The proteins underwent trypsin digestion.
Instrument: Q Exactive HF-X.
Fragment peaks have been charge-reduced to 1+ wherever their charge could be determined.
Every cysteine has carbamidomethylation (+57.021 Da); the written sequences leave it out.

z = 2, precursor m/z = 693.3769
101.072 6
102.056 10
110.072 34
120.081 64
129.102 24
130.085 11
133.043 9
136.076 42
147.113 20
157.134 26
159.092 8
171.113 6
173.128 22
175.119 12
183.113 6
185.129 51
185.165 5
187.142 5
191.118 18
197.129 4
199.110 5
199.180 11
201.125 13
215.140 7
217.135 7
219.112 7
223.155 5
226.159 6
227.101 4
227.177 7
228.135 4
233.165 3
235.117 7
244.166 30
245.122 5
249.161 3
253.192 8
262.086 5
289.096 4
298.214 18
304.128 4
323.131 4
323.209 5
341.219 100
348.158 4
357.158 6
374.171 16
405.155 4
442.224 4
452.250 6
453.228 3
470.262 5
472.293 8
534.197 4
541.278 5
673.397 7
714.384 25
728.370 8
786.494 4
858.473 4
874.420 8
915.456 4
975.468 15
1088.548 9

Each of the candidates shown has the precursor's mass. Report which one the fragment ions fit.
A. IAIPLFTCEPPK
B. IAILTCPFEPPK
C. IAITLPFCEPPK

Option B.

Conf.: 99%
Peak labels:
- y3, 341.219
- imm F, 120.081
- b2, 185.129
- y2, 244.166
- a2, 157.134
- y6, 714.384
- y1-H2O, 129.102
- y1, 147.113
- b3, 298.214
- PFE internal, 374.171
- y8, 975.468
- y1-NH3, 130.085
- IL-CO internal, 199.180
- imm E, 102.056
- y9, 1088.548
- imm C(cam), 133.043
- y7, 874.420
- IL internal, 227.177
- LT internal, 215.140
- y4-H2O, 452.250
- y3-H2O, 323.209
- TC internal, 262.086
- y4, 470.262
- LT-H2O internal, 197.129